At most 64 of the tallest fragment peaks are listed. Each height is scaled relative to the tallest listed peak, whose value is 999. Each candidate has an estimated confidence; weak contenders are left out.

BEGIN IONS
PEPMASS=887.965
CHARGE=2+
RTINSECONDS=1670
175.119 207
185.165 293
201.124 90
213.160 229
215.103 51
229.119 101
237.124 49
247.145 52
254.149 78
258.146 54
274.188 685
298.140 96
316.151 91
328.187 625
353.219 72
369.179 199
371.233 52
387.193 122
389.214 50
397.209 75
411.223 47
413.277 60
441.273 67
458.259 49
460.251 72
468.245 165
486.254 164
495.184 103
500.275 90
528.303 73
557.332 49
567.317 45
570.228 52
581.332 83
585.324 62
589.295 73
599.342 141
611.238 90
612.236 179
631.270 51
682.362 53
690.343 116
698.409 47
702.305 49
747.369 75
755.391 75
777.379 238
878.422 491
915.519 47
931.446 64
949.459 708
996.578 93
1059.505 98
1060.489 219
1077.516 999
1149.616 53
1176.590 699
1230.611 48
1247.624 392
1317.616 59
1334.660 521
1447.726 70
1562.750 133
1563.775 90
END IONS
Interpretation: LVDLSAVQATSTEADVR, firm
Monoisotopic mass: 1773.9109 Da | Bond coverage: 15 of 16 | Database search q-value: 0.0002 | Neutral mass: 1773.915 Da | Order not fixed by the main ion series: L1-V2
Interpreted peaks:
  1077.52 y10
  949.46 y9
  1176.59 y11
  274.19 y2
  328.19 b3
  1334.66 y13
  878.42 y8
  1247.62 y12
  185.17 a2
  777.38 y7
  213.16 b2
  1060.49 y10-NH3
  175.12 y1
  599.34 b6
  690.34 y6
  229.12 int DL
  1059.51 y10-H2O
  298.14 int DLS-H2O
  316.15 int DLS
  201.12 int LS
  581.33 b6-H2O
  528.30 b5
  589.30 y5
  460.25 y4
  441.27 b4
  931.45 y9-H2O
  413.28 a4
  258.15 int SAV
  215.10 int VD
  389.21 y3
  698.41 b7

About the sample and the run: Enzymatic digestion was performed using trypsin. Fragmentation: HCD; instrument: Orbitrap Exploris 240.